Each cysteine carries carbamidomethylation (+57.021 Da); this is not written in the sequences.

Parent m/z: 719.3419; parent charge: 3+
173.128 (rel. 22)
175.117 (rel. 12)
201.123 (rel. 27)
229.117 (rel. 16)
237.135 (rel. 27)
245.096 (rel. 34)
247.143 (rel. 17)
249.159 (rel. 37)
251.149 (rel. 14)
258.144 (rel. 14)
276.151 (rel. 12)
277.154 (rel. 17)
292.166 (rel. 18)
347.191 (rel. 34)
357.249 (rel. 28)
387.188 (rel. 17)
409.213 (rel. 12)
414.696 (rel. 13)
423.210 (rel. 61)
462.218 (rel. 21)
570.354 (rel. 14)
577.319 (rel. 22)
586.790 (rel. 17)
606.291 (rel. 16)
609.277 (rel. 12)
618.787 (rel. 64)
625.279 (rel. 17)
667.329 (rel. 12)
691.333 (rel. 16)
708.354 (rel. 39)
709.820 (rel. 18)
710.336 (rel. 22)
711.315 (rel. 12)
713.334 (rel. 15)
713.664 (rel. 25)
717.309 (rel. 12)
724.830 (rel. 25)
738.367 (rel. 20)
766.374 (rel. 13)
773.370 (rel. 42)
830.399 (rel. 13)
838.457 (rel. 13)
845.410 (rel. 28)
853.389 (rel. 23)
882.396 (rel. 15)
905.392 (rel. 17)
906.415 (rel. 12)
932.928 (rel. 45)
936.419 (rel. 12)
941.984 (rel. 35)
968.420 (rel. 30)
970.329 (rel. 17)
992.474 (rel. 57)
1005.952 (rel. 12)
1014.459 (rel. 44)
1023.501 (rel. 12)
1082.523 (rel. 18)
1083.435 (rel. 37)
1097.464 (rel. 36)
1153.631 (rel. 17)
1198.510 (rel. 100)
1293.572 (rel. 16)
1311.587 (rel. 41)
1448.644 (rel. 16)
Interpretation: KYTSEVHLTEDDLYDAEK (prob. 99%)
Calculated mass: 2154.9957 Da
Precursor mass error: +3.8 ppm
Explained intensity: 59%
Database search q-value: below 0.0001
Identified fragments:
mz,ion
201.123,int(EV-CO)
229.117,int(EV)
237.135,int(VH)
249.159,int(LY-CO)
251.149,int(HL)
258.144,y2-H2O+
276.151,y2+
277.154,int(LY)
292.166,b2+
347.191,y3+
414.696,b7-NH3++
423.210,b7++
462.218,y4+
609.277,b5+
625.279,y5+
691.333,b6-NH3+
708.354,b6+
709.820,b12++
713.334,p-H2O+++
713.664,p-NH3+++
724.830,y12++
738.367,y6+
766.374,b13++
845.410,b7+
853.389,y7+
882.396,y15++
932.928,y16++
968.420,y8+
1005.952,y17-NH3++
1014.459,y17++
1097.464,y9+
1198.510,y10+
1293.572,y11-H2O+
1311.587,y11+
1448.644,y12+

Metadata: Biological source: Nasonia vitripennis. Digestion of the proteins employed trypsin. Source instrument: Q Exactive HF.